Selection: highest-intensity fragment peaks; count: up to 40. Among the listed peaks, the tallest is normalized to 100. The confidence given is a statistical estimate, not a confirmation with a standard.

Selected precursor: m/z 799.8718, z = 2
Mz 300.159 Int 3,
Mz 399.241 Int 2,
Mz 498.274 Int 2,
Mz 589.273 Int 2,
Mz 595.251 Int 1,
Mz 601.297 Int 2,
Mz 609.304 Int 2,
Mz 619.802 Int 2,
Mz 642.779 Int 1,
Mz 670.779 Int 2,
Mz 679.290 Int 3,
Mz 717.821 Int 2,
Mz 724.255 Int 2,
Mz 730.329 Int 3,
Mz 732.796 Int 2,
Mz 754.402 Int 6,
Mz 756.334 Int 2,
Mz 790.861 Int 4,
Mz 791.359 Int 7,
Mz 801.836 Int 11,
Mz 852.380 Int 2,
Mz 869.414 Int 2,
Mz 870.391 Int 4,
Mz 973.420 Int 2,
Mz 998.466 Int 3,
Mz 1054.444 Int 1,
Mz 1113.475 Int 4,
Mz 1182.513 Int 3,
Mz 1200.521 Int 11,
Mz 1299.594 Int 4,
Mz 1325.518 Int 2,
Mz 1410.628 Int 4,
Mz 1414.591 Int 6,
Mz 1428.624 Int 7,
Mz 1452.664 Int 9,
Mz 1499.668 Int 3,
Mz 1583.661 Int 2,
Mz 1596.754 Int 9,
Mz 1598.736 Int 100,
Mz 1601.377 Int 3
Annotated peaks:
300.159  b3
498.274  y4
601.297  b6
609.304  y5-17
717.821  b13-18^2
730.329  b7
754.402  y6
790.861  p-18^2
791.359  p-17^2
852.380  y7-17
869.414  y7
973.420  b9
998.466  y8
1113.475  y9
1182.513  y10-18
1200.521  y10
1299.594  y11
1410.628  y12-18
1428.624  y12
1452.664  b13
1499.668  y13
1598.736  p
Top hit: VAEVSDEDQQHTLQ
Posterior probability: 99%
PTMs: none | Molecular formula: C65H103N19O28 | Calculated monoisotopic mass: 1597.7220 Da | Precursor mass error: +4.4 ppm | Matched intensity: 76% | Backbone bonds with an ion: 11 of 13 | Cleavage: one end was not made by the enzyme | Residues the ladder does not order: H11-L13

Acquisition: Taxon: Phytophthora nicotianae. Experimental condition: material: zoospore flagella membrane fraction; time: zoospore stage; medium: V8 liquid medium, then 2% water agar for 7 days, zoospores released in water; extract: membrane-enriched (Mem-PER), SDS-PAGE gel band in-gel tryptic digest. Peptides were generated by digestion with trypsin. Instrument for these spectra: timsTOF Pro.